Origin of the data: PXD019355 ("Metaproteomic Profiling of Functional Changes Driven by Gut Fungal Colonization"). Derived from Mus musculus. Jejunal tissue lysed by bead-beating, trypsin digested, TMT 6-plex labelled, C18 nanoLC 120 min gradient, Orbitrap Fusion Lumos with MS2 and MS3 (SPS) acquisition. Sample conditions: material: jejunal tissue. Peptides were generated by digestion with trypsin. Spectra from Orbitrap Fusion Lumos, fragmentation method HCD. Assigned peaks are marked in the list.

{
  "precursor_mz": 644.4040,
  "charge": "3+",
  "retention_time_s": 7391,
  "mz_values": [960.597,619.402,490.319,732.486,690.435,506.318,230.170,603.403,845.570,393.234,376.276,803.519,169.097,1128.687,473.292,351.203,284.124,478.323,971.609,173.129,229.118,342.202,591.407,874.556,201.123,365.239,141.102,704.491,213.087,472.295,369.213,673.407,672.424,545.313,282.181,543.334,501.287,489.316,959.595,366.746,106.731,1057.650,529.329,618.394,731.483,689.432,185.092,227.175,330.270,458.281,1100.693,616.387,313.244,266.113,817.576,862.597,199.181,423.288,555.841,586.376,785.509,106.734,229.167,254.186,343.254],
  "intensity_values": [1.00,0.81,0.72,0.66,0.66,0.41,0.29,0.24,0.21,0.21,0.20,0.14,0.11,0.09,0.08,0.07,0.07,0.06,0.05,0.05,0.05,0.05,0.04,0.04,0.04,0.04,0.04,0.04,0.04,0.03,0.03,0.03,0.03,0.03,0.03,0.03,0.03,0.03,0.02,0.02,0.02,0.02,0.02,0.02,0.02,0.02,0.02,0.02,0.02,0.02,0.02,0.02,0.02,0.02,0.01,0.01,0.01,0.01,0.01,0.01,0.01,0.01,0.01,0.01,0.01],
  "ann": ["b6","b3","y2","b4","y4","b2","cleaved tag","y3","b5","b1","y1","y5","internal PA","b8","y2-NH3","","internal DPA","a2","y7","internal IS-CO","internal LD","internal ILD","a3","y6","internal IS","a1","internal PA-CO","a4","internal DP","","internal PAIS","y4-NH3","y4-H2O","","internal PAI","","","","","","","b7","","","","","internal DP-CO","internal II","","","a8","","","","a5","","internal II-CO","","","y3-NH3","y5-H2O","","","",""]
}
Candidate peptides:
#1 (+229.16)-YIIILDPAISINK(+229.16) (99%)
PTMs: a TMT 6/10/11-plex tag on the N-terminus and a TMT 6/10/11-plex tag on K13 | Formula: C86[13C]8H157N17[15N]2O23 | Calculated mass: 1930.1909 Da | Mass error: -0.4 ppm | Explained intensity: 93% | Species: Mus musculus | Order taken from the database: none